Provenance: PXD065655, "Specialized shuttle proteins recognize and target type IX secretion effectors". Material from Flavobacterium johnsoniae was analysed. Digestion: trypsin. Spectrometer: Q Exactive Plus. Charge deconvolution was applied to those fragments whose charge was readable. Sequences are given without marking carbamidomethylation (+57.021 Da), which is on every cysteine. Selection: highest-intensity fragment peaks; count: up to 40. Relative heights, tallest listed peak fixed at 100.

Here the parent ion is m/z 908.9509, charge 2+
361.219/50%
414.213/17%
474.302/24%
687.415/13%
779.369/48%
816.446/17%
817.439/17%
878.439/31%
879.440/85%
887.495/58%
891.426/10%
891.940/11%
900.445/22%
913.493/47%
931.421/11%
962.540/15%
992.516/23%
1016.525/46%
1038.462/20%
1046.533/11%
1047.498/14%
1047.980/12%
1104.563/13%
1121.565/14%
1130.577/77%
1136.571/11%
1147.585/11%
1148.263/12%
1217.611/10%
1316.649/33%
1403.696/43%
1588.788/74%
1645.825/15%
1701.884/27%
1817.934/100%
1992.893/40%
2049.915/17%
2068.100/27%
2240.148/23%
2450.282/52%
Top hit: INWSWNEAENVISVR
ID confidence: 99%
Chemical formula: C81H121N23O25
Calculated monoisotopic mass: 1815.8904 Da
Error: -1.7 ppm
Share of listed intensity explained: 33%
Cleavages seen: 9 of 14
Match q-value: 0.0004
Protein: Candidate alpha-glycosidase Glycoside hydrolase family 31 (Fjoh_4430, A5FBI1)
Observed mass: 1815.887 Da
Residues the ladder does not order: I1-W3, N10-V11, S13-R15
Peak labels:
  361.219 y3
  414.213 b3
  474.302 y4
  687.415 y6
  816.446 y7
  887.495 y8
  900.445 parent-NH3++
  1016.525 y9
  1130.577 y10
  1316.649 y11
  1403.696 y12